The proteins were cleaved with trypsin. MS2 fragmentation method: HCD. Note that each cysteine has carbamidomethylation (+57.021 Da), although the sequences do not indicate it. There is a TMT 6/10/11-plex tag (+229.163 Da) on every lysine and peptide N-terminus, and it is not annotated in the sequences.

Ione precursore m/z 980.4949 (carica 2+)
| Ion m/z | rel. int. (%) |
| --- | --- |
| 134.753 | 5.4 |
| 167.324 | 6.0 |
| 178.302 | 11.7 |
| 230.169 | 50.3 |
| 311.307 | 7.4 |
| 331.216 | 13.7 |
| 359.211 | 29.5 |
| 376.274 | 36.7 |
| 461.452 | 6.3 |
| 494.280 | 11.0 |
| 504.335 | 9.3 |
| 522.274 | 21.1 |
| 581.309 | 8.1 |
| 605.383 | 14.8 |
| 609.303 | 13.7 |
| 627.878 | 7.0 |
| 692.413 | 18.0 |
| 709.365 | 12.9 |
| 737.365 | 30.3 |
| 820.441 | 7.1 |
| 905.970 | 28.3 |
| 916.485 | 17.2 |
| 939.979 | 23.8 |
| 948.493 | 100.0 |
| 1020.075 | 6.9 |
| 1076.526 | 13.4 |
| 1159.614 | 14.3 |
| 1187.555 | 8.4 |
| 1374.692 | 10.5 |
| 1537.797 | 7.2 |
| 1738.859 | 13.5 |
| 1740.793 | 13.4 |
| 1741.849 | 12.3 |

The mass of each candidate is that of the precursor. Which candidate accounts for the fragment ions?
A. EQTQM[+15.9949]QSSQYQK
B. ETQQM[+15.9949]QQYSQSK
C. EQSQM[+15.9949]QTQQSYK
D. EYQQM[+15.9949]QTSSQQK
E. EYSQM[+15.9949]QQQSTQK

Candidate E, EYSQM[+15.9949]QQQSTQK. Matches among the b and y ions: 4 for A, 2 for B, 3 for C, 4 for D and 8 for E.

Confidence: very high, 99%
Ions assigned: {"y_1": 376.274, "y_2": 504.335, "y_3": 605.383, "y_4": 692.413, "b_1": 359.211, "b_2": 522.274, "b_3": 609.303, "b_4": 737.365, "a_1": 331.216, "a_2": 494.280, "a_3": 581.309, "a_4": 709.365, "precursor-CH4SO 2+": 948.493, "cleaved tag": 230.169}